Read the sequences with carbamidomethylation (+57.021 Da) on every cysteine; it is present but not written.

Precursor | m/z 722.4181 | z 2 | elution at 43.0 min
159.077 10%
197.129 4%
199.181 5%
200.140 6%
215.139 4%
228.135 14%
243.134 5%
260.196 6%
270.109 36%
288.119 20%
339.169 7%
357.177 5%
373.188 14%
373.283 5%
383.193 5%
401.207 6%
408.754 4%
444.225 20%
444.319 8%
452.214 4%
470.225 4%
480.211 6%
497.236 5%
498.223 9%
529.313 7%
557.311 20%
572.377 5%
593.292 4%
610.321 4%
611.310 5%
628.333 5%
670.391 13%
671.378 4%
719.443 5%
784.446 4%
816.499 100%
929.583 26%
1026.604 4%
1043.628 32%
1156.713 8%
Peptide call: GTELNLPFQALLK (99%)
Modified residues: none; Elemental formula: C67H110N16O19; Monoisotopic mass: 1442.8133 Da; Bonds covered: 10 of 12; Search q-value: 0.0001; Neutral mass: 1442.822 Da; Residues whose order the peaks leave open: G1-T2, L12-K13
Peak annotations:
159.077 10% b2
197.129 4% ?
199.181 5% ?
200.140 6% internal LN-CO
215.139 4% internal EL-CO
228.135 14% internal LN
243.134 5% internal EL
260.196 6% y2
270.109 36% b3-H2O
288.119 20% b3
339.169 7% internal ELN-H2O
357.177 5% internal ELN
373.188 14% internal PFQ
373.283 5% y3
383.193 5% b4-H2O
401.207 6% b4
408.754 4% y7(2+)
444.225 20% internal PFQA
444.319 8% y4
452.214 4% ?
470.225 4% ?
480.211 6% ?
497.236 5% b5-H2O
498.223 9% b5-NH3
529.313 7% ?
557.311 20% internal PFQAL
572.377 5% y5
593.292 4% ?
610.321 4% b6-H2O
611.310 5% b6-NH3
628.333 5% b6
670.391 13% internal PFQALL
671.378 4% ?
719.443 5% y6
784.446 4% ?
816.499 100% y7
929.583 26% y8
1026.604 4% y9-NH3
1043.628 32% y9
1156.713 8% y10

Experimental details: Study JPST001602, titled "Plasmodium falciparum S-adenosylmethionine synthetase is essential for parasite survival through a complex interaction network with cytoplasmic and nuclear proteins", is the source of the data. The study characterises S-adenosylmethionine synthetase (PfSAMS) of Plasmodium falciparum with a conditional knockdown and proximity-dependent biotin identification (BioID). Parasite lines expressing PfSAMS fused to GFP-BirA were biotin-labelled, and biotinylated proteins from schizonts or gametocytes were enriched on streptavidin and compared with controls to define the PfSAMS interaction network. Recorded for this sample: organism: Plasmodium falciparum; strain: NF54; extract: streptavidin pull-down of biotinylated proteins; method: nanoLC-MS/MS Orbitrap Exploris 480 DDA positive mode. The digesting enzyme was trypsin. How were the ions fragmented? By HCD.